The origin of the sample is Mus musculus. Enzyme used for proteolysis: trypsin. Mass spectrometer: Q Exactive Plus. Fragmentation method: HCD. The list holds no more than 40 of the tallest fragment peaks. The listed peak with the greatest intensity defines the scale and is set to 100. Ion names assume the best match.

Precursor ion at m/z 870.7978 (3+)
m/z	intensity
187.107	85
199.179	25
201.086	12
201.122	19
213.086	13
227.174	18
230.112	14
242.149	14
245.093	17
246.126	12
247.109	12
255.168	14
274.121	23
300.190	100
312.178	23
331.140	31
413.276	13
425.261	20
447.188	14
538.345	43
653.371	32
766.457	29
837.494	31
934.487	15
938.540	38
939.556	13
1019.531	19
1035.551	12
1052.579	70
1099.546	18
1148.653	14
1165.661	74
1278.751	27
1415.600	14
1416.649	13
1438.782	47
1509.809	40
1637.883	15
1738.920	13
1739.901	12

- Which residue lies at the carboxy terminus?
  Arginine (R).

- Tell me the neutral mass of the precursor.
  2609.372 Da, from (m/z − 1.00728) × 3.

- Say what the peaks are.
  187.11: b2 | 199.18: int(LL-CO) | 227.17: int(LL) | 230.11: int(TQ) | 246.13: int(LC(+57.02)-CO) | 274.12: int(LC(+57.02)) | 300.19: b3 | 312.18: y2 | 331.14: int(LC(+57.02)G) | 413.28: b4 | 425.26: y3 | 538.35: y4 | 653.37: y5 | 766.46: y6 | 837.49: y7 | 934.49: y16^2 | 938.54: y8 | 1019.53: y18^2 | 1035.55: y9-NH3 | 1052.58: y9 | 1099.55: y19^2 | 1148.65: y10-NH3 | 1165.66: y10 | 1278.75: y11 | 1438.78: y12 | 1509.81: y13 | 1637.88: y14 | 1738.92: y15

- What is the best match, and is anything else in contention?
  SVLLC(+57.02)GIETQAC(+57.02)ILNTALDLLHR
ID confidence: 99%
Alternatives: none